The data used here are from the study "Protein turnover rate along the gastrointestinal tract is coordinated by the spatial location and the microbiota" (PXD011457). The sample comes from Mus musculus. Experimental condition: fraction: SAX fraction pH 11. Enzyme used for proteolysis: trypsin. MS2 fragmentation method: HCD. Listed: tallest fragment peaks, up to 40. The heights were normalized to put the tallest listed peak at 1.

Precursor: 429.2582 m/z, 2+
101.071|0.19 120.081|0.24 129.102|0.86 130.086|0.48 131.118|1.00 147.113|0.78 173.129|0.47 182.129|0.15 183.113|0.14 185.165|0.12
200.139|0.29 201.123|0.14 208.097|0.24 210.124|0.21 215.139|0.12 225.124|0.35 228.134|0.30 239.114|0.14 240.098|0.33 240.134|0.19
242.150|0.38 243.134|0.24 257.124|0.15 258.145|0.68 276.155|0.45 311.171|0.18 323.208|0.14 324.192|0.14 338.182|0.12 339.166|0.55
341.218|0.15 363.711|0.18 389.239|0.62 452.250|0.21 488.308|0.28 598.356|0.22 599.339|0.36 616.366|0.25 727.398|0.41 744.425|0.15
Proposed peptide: LQQVLEK (confidence 90%)
Theoretical neutral mass: 856.5018 Da; Error: +0.0 ppm; Backbone bonds with an ion: 6 of 6; Observed mass: 856.502 Da; Residues the ladder does not order: none
Marked peaks: {"immonium Q": 101.071, "y1-H2O": 129.102, "y1-NH3": 130.086, "y1": 147.113, "internal QV-CO": 200.139, "internal LE-CO": 215.139, "b2-NH3": 225.124, "internal QV": 228.134, "b2": 242.150, "internal LE": 243.134, "internal QQ": 257.124, "y2-H2O": 258.145, "y2": 276.155, "internal QVL": 341.218, "y6-H2O^2+": 363.711, "y3": 389.239, "b4-NH3": 452.250, "y4": 488.308, "y5-H2O": 598.356, "y5-NH3": 599.339, "y5": 616.366, "y6-NH3": 727.398, "y6": 744.425}